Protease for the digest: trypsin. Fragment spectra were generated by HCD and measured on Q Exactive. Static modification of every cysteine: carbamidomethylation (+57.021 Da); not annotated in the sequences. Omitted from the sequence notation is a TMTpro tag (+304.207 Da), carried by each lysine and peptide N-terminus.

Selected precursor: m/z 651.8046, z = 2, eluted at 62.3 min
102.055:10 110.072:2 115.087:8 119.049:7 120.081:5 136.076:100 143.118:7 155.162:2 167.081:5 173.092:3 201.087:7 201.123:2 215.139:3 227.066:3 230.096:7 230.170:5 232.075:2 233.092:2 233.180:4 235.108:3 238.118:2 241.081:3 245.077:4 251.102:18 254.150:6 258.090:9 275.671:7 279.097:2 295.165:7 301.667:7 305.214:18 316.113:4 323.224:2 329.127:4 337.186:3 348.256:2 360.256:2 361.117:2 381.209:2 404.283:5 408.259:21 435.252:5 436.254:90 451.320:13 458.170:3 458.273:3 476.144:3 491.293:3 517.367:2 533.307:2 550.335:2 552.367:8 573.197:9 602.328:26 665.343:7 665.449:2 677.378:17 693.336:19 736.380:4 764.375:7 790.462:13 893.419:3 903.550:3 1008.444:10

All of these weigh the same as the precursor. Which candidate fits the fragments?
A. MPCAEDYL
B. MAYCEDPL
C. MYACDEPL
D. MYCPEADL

The answer is A.

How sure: very likely, 95%
Peak annotations: 295.165 (y2) | 436.254 (b1) | 533.307 (b2) | 693.336 (b3) | 764.375 (b4) | 893.419 (b5) | 1008.444 (b6) | 408.259 (a1) | 665.343 (a3) | 736.380 (a4) | 173.092 (int(AE-CO)) | 201.087 (int(AE)) | 227.066 (int(ED-H2O)) | 230.096 (int(PC-CO)) | 232.075 (int(CA)) | 245.077 (int(ED)) | 251.102 (int(DY-CO)) | 258.090 (int(PC)) | 279.097 (int(DY)) | 316.113 (int(AED)) | 329.127 (int(PCA)) | 361.117 (int(CAE)) | 458.170 (int(PCAE)) | 476.144 (int(CAED)) | 573.197 (int(PCAED)) | 102.055 (imm(E)) | 136.076 (imm(Y)) | 305.214 (whole tag)